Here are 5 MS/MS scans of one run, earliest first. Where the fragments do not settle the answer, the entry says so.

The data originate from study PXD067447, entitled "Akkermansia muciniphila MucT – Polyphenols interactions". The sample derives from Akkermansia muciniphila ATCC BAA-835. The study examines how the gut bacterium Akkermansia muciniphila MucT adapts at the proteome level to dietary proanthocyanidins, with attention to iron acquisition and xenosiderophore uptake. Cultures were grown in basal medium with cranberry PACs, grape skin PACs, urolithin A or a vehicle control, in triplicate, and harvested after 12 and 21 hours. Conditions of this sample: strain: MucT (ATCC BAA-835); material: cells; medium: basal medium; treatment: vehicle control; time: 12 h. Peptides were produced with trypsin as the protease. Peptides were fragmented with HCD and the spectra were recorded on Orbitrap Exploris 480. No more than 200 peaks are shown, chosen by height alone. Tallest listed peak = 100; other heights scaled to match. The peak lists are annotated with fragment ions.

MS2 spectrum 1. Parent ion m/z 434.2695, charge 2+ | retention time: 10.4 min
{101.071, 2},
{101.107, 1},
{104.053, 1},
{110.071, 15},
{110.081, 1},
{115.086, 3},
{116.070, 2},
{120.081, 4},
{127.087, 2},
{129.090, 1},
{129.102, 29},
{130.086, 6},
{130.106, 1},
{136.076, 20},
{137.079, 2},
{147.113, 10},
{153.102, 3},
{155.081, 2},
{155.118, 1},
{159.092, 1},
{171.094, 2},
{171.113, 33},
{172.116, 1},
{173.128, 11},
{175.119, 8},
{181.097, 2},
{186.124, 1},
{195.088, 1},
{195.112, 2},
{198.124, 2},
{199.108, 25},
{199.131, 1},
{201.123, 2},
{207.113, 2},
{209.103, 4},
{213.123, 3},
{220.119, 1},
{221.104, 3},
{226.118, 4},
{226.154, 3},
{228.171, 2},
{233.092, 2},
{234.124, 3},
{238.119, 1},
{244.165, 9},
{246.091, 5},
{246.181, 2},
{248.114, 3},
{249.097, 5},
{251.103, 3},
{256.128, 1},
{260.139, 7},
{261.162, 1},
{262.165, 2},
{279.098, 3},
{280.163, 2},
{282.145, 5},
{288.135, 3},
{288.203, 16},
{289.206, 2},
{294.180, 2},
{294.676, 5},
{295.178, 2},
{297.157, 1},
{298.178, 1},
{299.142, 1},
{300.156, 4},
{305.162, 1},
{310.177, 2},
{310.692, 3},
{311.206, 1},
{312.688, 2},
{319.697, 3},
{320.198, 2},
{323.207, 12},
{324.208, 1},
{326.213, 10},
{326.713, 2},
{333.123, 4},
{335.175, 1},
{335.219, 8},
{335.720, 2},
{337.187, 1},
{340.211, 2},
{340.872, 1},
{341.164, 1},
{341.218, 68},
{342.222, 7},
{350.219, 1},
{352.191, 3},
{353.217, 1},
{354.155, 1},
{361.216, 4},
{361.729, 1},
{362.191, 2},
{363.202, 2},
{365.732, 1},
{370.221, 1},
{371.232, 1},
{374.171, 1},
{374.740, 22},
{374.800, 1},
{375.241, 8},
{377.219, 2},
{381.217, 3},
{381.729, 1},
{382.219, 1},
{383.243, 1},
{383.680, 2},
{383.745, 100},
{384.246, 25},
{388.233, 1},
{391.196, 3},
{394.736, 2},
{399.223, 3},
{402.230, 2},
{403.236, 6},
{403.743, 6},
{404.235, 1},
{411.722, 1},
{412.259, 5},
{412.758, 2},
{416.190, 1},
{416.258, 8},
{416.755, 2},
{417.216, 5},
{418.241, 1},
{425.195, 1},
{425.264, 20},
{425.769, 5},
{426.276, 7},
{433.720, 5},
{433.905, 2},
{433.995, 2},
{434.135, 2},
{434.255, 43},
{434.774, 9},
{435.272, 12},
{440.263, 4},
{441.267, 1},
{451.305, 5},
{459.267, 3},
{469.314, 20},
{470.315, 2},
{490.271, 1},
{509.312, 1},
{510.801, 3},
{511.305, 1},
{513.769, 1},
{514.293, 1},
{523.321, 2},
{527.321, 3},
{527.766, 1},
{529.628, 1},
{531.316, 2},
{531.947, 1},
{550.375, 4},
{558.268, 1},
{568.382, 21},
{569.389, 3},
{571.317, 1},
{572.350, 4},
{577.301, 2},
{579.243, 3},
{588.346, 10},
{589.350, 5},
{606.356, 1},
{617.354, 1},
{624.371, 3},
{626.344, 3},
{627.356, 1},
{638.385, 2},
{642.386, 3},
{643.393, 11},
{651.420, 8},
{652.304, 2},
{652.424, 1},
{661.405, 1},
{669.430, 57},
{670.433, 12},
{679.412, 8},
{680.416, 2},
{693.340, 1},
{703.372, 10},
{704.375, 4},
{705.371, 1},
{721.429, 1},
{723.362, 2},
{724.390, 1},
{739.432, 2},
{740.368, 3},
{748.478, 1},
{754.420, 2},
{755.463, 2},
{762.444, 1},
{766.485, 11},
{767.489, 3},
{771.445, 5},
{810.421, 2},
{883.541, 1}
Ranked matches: no peptide assigned

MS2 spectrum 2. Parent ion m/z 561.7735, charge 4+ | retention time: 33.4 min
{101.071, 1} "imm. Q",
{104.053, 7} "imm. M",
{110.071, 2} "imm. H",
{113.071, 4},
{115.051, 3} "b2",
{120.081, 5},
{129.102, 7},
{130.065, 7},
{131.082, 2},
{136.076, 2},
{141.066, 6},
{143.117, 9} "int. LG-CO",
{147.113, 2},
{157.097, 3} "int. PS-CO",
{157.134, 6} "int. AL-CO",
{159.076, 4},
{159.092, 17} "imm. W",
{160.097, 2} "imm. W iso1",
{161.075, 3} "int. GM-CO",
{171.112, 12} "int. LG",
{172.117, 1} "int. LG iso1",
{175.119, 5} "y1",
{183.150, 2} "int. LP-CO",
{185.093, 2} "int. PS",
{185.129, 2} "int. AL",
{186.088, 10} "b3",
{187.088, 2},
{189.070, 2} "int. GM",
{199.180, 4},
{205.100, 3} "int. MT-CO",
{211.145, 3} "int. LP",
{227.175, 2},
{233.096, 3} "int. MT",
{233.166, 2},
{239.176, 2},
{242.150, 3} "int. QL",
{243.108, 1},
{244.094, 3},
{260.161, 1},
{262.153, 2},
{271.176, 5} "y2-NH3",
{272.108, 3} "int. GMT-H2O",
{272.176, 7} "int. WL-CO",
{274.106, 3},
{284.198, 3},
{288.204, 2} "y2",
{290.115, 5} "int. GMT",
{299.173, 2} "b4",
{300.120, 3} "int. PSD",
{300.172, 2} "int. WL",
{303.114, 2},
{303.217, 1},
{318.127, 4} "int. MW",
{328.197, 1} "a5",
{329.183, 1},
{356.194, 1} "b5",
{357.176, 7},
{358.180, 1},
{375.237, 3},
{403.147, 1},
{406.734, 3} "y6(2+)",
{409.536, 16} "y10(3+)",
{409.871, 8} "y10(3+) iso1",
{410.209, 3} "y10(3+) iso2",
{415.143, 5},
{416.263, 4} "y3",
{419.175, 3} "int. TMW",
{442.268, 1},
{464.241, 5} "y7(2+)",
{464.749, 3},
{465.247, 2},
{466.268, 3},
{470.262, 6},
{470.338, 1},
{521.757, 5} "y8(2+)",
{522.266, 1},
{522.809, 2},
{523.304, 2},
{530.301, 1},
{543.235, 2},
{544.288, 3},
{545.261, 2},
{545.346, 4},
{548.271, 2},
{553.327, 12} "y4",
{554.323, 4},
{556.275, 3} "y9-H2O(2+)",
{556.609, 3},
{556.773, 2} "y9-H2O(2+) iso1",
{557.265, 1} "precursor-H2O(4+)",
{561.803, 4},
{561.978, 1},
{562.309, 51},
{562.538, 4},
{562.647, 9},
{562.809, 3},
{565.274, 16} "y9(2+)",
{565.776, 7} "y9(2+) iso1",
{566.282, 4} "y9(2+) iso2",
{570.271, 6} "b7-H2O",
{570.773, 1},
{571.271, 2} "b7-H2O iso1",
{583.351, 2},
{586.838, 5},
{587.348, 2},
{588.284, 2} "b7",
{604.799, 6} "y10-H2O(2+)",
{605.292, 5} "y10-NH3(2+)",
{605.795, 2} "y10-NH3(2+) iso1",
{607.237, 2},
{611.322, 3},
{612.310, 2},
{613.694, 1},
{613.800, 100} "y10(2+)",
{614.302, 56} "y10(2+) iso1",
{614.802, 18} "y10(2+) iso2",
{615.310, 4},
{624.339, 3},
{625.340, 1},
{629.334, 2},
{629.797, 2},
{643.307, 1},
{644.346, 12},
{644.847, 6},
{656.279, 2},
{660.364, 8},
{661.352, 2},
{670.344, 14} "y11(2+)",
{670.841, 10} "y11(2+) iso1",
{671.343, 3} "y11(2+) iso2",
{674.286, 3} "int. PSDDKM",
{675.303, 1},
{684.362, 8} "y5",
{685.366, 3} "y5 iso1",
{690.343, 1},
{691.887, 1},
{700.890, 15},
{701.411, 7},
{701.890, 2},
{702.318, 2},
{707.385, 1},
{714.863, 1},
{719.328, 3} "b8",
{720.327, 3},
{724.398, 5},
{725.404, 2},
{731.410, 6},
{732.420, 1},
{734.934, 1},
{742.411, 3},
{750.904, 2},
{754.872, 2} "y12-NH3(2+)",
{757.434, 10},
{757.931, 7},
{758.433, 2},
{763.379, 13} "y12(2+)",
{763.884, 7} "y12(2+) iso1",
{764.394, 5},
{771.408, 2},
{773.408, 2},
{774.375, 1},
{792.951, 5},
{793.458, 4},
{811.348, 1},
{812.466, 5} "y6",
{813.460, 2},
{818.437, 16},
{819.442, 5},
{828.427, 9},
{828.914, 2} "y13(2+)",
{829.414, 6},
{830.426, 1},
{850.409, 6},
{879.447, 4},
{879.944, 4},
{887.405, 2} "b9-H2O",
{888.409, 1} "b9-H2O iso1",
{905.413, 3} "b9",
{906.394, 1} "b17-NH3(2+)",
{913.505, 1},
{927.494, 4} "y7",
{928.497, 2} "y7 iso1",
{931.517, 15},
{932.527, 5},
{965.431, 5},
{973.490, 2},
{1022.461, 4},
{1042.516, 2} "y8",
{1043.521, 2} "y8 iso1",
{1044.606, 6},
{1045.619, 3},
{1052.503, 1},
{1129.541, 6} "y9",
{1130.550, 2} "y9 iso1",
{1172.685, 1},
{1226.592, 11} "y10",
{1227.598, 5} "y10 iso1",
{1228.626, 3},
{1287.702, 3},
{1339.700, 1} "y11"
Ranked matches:
1. GGALGMTMWLPSDDKMHQLR (confidence 0.99)
Modified residues: none
Formula: C96H154N28O28S3
Matched intensity: 54%

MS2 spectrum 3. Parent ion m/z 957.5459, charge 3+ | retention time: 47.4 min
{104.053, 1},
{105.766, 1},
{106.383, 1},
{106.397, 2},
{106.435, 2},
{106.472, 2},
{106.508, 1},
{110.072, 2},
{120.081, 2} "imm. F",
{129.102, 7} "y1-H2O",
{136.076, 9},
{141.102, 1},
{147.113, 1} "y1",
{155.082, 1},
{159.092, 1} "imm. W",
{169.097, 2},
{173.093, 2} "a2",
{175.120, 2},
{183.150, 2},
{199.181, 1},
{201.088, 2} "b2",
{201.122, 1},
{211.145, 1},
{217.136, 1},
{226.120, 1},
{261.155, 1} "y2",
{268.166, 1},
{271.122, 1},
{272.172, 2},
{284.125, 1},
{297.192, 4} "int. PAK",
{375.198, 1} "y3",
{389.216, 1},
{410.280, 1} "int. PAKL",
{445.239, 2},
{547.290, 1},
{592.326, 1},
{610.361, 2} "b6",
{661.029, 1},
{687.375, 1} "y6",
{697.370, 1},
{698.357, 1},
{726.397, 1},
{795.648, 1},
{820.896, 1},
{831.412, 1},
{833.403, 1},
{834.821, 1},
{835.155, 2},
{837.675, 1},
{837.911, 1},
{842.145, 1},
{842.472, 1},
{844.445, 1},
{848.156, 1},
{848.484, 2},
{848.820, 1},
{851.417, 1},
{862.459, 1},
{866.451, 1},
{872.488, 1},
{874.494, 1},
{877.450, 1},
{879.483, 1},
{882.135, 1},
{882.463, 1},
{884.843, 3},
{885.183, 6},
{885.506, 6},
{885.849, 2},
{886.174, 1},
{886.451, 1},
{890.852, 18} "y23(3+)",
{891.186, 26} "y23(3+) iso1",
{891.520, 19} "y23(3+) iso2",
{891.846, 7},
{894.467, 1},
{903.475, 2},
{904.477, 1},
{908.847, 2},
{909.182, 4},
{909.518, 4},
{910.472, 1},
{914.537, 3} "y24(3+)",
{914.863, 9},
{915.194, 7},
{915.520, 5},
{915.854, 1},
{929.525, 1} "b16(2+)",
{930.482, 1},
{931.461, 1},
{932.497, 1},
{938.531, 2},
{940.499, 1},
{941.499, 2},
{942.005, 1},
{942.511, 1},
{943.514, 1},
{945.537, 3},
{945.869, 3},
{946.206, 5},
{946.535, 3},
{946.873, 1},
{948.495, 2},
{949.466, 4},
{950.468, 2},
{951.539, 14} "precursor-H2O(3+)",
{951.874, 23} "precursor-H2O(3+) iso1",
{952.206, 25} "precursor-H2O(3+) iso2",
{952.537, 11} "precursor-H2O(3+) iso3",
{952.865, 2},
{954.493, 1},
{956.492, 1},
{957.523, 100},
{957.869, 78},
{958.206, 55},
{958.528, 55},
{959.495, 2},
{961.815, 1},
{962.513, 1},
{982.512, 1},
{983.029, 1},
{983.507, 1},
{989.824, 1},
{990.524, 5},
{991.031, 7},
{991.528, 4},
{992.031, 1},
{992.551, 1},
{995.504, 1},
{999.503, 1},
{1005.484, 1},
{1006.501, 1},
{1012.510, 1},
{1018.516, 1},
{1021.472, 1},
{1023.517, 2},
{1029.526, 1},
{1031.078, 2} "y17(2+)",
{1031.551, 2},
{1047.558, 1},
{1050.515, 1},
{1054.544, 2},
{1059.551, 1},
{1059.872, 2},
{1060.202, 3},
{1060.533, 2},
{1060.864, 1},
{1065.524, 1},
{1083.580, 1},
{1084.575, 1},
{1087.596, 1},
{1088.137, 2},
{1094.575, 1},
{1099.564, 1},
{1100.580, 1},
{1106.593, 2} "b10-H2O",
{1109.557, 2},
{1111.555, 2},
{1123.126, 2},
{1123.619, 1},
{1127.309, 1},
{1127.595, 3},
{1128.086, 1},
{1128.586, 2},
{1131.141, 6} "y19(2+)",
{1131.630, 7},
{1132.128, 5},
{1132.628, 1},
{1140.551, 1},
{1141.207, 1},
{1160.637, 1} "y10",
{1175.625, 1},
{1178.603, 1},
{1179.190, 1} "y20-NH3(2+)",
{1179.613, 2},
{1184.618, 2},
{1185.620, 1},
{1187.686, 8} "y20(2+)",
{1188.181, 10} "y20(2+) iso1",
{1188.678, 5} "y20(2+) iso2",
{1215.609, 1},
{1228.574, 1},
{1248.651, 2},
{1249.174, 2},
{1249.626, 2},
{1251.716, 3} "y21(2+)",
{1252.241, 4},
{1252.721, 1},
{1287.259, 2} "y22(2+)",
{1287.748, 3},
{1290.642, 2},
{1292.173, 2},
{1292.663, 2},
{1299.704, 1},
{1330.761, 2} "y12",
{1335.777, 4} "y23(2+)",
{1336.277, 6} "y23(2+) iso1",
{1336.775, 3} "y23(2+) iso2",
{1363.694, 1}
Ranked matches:
1. EAPAKLSLWQRFLGLFGIRPSKNNK (confidence 0.90)
Modified residues: none
Formula: C133H212N38O33
Matched intensity: 27%

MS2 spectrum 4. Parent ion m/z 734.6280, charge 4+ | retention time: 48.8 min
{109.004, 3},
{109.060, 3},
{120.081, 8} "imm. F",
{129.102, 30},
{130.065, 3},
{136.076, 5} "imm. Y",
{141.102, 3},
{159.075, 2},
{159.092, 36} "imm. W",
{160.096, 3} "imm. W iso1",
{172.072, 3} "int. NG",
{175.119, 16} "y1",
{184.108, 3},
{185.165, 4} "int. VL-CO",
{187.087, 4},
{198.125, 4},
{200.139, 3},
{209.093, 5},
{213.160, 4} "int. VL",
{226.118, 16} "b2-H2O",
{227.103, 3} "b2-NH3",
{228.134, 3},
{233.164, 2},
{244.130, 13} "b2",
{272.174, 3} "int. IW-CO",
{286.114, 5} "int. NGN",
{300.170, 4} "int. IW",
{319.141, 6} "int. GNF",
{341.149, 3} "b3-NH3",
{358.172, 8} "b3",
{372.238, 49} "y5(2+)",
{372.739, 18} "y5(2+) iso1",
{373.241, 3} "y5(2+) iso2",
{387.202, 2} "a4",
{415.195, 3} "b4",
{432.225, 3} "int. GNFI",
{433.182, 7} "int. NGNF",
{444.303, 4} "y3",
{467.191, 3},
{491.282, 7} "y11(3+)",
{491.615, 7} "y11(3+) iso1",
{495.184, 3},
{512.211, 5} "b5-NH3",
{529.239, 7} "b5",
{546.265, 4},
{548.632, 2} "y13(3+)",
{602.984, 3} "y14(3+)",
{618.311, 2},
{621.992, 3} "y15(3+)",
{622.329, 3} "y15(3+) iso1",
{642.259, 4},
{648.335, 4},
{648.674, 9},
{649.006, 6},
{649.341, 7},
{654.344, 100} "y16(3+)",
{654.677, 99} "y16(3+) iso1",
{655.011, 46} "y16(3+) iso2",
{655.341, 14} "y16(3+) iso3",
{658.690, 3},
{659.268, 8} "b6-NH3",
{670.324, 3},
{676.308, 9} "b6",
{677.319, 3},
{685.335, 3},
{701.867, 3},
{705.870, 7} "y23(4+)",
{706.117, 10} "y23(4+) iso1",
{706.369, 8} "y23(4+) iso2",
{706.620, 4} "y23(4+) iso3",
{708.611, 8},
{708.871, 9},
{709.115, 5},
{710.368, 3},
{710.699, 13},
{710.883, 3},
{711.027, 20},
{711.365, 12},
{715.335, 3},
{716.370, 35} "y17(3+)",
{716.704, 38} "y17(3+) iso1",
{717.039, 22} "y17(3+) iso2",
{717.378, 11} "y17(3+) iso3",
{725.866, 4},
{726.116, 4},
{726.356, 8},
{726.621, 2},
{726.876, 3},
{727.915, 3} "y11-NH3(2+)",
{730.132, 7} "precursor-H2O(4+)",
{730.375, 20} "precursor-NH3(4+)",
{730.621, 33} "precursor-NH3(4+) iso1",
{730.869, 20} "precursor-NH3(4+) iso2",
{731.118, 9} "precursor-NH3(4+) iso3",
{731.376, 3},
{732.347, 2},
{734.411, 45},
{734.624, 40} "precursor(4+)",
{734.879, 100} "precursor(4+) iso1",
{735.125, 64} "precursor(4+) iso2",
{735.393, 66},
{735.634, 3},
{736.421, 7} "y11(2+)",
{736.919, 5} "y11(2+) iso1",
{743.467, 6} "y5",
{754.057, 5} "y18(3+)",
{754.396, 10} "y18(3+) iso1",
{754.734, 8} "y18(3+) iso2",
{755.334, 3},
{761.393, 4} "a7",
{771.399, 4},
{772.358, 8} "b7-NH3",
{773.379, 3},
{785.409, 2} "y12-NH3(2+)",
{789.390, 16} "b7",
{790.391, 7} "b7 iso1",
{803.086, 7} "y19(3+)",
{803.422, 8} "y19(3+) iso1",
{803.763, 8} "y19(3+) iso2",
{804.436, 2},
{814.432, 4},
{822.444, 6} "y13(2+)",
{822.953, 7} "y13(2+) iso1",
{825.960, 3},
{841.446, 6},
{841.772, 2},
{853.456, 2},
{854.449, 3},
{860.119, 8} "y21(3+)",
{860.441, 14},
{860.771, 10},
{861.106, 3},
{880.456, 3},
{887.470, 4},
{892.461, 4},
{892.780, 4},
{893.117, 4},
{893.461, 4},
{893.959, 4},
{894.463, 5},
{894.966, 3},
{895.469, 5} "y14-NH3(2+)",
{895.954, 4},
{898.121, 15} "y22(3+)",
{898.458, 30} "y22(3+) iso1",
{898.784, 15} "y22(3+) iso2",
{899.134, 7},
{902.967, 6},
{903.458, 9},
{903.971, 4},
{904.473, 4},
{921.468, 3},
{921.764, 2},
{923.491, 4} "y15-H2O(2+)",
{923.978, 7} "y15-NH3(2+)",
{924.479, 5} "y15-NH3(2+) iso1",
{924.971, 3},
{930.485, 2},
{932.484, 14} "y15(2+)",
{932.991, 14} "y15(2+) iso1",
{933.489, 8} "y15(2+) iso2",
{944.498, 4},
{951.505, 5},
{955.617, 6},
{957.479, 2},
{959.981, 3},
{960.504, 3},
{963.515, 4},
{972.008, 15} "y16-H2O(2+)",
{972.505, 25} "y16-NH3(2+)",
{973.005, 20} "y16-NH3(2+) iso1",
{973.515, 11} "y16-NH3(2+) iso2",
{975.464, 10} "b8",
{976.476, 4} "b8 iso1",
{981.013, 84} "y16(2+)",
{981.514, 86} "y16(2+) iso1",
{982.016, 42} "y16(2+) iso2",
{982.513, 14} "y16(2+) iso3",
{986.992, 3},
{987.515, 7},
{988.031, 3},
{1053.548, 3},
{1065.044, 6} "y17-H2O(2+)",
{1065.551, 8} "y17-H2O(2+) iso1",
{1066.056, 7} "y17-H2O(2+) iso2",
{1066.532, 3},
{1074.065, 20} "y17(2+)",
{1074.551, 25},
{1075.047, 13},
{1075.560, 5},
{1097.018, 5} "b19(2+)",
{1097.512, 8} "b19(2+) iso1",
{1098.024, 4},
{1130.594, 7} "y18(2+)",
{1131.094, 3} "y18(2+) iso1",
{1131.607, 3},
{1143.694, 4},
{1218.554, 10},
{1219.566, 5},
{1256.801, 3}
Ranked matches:
1. DKNGNFIWPGYGDNMRVLDWILRR (confidence 0.99)
Modified residues: none
Formula: C133H199N39O35S
Matched intensity: 73%

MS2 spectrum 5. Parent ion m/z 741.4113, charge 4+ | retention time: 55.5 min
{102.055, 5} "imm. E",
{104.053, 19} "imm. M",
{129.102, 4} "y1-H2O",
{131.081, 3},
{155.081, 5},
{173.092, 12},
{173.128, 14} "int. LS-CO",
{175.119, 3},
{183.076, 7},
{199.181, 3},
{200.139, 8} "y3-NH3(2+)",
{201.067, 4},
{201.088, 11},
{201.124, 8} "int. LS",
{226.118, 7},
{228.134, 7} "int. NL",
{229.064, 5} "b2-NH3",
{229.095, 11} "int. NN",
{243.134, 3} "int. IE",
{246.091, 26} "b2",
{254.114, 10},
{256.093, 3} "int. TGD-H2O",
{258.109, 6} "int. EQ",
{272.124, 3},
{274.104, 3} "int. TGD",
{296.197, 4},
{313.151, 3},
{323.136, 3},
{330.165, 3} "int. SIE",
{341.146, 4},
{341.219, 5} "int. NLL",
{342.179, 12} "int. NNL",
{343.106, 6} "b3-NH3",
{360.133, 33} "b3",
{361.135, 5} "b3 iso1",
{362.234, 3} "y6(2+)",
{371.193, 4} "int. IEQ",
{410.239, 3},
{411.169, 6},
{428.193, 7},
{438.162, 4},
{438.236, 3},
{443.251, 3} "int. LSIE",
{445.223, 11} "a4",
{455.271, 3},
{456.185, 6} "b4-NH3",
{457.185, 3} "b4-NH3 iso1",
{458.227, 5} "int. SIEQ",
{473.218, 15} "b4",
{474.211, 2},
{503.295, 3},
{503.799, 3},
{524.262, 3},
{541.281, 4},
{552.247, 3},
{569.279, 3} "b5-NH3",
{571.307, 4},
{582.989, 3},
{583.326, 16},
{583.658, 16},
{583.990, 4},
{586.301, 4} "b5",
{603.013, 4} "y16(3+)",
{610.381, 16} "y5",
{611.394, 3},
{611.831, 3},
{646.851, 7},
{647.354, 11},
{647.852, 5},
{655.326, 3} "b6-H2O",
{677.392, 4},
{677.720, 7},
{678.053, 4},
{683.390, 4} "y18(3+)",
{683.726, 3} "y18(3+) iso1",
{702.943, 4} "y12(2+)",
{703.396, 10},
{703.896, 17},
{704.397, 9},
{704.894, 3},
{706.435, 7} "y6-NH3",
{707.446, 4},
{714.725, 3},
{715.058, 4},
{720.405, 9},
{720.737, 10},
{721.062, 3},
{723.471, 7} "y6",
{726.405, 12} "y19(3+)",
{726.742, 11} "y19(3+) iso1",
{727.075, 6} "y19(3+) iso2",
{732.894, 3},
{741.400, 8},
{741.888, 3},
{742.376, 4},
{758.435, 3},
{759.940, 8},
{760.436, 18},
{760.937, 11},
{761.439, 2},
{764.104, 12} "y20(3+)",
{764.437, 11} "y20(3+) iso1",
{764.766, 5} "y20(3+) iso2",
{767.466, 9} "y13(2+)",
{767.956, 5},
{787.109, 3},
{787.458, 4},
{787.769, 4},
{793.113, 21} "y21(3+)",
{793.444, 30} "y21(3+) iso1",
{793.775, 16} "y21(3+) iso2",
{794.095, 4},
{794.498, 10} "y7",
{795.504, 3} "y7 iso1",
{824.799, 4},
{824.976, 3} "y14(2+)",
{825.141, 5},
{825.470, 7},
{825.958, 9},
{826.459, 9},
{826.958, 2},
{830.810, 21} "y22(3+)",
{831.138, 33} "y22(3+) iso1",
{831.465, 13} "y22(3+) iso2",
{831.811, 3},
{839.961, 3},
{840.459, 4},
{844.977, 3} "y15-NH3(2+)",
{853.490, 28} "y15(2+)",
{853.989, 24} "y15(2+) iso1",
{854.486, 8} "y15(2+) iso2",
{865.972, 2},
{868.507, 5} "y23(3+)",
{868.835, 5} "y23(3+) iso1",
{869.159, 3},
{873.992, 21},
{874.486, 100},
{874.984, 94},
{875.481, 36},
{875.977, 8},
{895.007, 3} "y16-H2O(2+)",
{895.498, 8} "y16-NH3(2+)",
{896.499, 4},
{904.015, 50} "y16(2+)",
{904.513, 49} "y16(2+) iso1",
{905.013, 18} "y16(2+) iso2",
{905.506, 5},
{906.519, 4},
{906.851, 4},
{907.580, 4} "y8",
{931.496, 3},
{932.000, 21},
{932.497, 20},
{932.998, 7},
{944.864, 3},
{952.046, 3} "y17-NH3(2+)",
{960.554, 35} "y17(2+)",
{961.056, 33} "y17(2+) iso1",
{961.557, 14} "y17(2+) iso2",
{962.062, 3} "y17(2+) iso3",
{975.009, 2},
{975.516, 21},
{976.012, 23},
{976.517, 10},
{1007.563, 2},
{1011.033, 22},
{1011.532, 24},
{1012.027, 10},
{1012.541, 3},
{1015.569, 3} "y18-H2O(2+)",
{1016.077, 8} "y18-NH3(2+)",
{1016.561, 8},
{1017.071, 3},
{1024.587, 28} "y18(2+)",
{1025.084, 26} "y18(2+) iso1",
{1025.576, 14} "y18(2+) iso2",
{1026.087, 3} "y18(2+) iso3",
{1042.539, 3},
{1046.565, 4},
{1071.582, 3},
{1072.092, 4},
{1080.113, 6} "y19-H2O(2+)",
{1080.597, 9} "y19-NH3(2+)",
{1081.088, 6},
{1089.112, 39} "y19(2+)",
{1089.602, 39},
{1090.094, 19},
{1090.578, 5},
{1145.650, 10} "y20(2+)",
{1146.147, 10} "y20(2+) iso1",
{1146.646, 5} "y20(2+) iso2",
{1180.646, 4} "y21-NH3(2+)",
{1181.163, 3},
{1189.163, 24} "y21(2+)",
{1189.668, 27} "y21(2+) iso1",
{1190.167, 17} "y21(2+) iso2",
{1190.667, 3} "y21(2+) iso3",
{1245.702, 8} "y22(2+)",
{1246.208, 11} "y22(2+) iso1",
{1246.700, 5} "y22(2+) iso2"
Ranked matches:
1. MNNLLSIEQLTGDEIRDLLALGHRLK (confidence 0.99)
Modified residues: none
Formula: C128H220N38O40S
Matched intensity: 52%